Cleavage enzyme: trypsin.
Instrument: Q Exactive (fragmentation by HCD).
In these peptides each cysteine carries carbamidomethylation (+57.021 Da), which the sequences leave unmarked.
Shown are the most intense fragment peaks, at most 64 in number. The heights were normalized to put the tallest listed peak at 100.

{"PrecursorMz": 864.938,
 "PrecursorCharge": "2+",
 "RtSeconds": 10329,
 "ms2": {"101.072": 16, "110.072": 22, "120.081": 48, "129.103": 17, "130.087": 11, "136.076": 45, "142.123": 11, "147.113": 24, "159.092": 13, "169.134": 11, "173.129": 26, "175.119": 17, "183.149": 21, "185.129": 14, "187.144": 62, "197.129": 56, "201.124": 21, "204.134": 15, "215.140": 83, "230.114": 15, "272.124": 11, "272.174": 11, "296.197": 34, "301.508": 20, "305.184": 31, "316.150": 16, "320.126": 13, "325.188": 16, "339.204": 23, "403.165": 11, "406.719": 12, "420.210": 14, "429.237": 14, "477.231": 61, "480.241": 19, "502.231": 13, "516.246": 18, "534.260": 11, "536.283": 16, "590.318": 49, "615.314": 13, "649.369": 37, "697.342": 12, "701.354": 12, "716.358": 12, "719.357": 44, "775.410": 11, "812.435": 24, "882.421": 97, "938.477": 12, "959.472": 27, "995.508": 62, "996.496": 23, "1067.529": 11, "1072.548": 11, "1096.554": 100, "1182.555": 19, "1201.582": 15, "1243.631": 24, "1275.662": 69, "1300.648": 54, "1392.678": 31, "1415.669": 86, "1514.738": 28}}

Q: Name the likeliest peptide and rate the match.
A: LTVDGFTLYELGDTGK
Conf.: 99%

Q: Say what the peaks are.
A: 120.081 immonium F, 129.103 y1-H2O, 130.087 y1-NH3, 136.076 immonium Y, 147.113 y1, 173.129 internal TV-CO, 187.144 a2, 197.129 b2-H2O, 201.124 internal TV, 204.134 y2, 215.140 b2, 272.124 internal VDG, 296.197 b3-H2O, 305.184 y3, 316.150 internal TVD, 320.126 internal DGF, 420.210 y4, 429.237 b4, 477.231 y5, 590.318 y6, 615.314 b6-H2O, 701.354 y7-H2O, 716.358 b7-H2O, 719.357 y7, 882.421 y8, 995.508 y9, 1096.554 y10, 1243.631 y11, 1300.648 y12, 1415.669 y13, 1514.738 y14

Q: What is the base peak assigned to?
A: That's y10 at m/z 1096.554, in other words the last 10 residues (TLYELGDTGK), charge 1+.

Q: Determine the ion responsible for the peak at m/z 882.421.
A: m/z 882.421 is due to y8, that is, the last 8 residues (YELGDTGK), charge 1+.

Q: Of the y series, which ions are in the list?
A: y1, y2, y3, y4, y5, y6, y7, y8, y9, y10, y11, y12, y13 and y14.

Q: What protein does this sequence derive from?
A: Protein disulfide-isomerase TMX3 (TMX3, A0A8V0X9Y3, Gallus gallus), residues 255 to 270.